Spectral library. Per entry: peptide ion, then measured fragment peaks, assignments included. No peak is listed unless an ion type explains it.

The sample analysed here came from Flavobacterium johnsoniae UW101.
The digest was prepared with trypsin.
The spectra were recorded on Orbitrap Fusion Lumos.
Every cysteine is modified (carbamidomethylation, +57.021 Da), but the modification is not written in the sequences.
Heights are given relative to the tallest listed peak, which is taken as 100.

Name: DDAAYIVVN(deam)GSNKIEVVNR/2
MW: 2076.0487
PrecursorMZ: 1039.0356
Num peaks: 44
175.118 6 y1
231.061 12 b2
235.108 5 internal AY
249.160 4 internal YI-CO
258.108 7 internal DAA
274.104 4 a3
277.155 11 internal YI
289.161 4 y2
302.099 62 b3
306.144 7 internal AAY
348.193 5 internal AYI
355.125 8 b4-H2O
373.136 79 b4
388.231 12 y3
419.229 7 internal AAYI
421.172 6 internal DAAY
487.299 15 y4
508.206 20 a5
518.189 5 b5-H2O
536.199 63 b5
615.826 6 y11(2+)
616.340 23 y5
621.286 5 a6
649.283 28 b6
714.898 11 y13(2+)
729.426 11 y6
748.354 6 b7
852.972 5 y15(2+)
857.520 10 y7
971.567 8 y8
1058.594 9 y9
1098.591 5 y10-NH3
1115.617 75 y10
1212.636 10 y11-H2O
1213.631 16 y11-NH3
1230.649 86 y11
1311.700 8 y12-H2O
1312.699 10 y12-NH3
1329.717 100 y12
1410.765 12 y13-H2O
1428.786 82 y13
1523.846 6 y14-H2O
1541.869 32 y14
1704.943 10 y15
Posterior probability: 99%

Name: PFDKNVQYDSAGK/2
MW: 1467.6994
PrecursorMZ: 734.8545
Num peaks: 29
129.102 98 y1-H2O
130.086 12 y1-NH3
136.075 10 imm Y
147.112 24 y1
186.123 13 y2-H2O
204.134 67 y2
217.133 58 a2
243.145 12 internal KN
244.128 18 internal DK
245.128 21 b2
275.170 36 y3
360.155 53 b3
362.202 45 y4
477.230 30 y5
488.252 18 b4
546.767 11 y10-NH3(2+)
602.293 20 b5
612.794 29 y11(2+)
640.292 36 y6
686.330 27 y12(2+)
701.359 20 b6
750.338 13 y7-H2O
751.325 26 y7-NH3
768.349 41 y7
867.420 35 y8
981.460 100 y9
1109.551 30 y10
1224.584 69 y11
1371.655 15 y12
Posterior probability: 99%

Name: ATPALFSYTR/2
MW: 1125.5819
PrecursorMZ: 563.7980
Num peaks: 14
120.081 14 imm F
136.076 18 imm Y
141.102 31 internal PA-CO
145.097 15 a2
169.097 60 internal PA
173.092 16 b2
175.119 11 y1
282.181 21 internal PAL
477.756 39 y8(2+)
526.262 31 y4
673.331 84 y5
786.414 100 y6
857.452 66 y7
954.503 75 y8
Posterior probability: 99%